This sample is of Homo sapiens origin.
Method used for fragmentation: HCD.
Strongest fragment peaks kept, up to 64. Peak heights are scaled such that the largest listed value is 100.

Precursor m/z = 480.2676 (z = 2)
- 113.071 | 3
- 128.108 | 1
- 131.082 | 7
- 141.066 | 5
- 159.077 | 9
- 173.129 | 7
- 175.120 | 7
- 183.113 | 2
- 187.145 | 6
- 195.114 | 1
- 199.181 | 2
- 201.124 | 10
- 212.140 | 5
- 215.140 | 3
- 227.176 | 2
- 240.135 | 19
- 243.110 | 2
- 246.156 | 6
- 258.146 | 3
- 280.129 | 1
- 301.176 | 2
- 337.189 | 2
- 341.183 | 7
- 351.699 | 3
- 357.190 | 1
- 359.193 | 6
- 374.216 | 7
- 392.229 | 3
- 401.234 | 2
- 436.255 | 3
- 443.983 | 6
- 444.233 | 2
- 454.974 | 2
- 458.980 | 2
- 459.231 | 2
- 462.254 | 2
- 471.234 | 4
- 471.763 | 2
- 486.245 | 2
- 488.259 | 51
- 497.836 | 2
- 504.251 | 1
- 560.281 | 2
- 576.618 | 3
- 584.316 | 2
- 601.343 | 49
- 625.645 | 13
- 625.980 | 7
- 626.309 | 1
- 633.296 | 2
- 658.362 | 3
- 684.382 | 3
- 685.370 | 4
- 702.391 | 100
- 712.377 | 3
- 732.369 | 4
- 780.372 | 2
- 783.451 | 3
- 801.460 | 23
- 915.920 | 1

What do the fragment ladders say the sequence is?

The precursor, m/z 480.2676 with charge state 2+, has neutral mass 958.521 Da.

Stepping through the y ions from the C-terminus, beginning from water plus a proton (19.018):
y1 175.120: +156.102 = R
y2 246.156: +71.036 = A
y3 374.216: +128.060 = Q
y4 488.259: +114.043 = N
y5 601.343: +113.084 = L/I
y6 702.391: +101.048 = T
y7 801.460: +99.069 = V
MH+ minus the last y ion: 158.07 = a gap, perhaps A + S, or G + T

From the N-terminus, the b series, with one proton (1.007) as its origin:
b2 159.077: +158.070 = a gap, perhaps A + S, or G + T
b3 258.146: +99.069 = V
b4 359.193: +101.047 = T

The steps fix [158.070 Da]VTLNQAR, where a mass stands for residues that they leave open. Leu and Ile weigh the same, so both are written L.

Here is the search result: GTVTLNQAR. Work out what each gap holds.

158.070: GT, 158.069 by calculation
The whole peptide comes to 958.520 Da, against 958.521 measured.

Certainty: very high, 99%
Matched peaks:
- 131.08: a2
- 141.07: b2-18
- 159.08: b2
- 173.13: int(TV-28)
- 175.12: y1
- 183.11: int(TV-18)
- 187.15: int(TL-28)
- 201.12: int(TV)
- 215.14: int(TL)
- 240.14: b3-18
- 243.11: int(NQ)
- 246.16: y2
- 258.15: b3
- 301.18: y5(2+)
- 341.18: b4-18
- 351.70: y6(2+)
- 357.19: y3-17
- 359.19: b4
- 374.22: y3
- 392.23: y7-18(2+)
- 401.23: y7(2+)
- 471.23: y4-17
- 488.26: y4
- 584.32: y5-17
- 601.34: y5
- 684.38: y6-18
- 685.37: y6-17
- 702.39: y6
- 783.45: y7-18
- 801.46: y7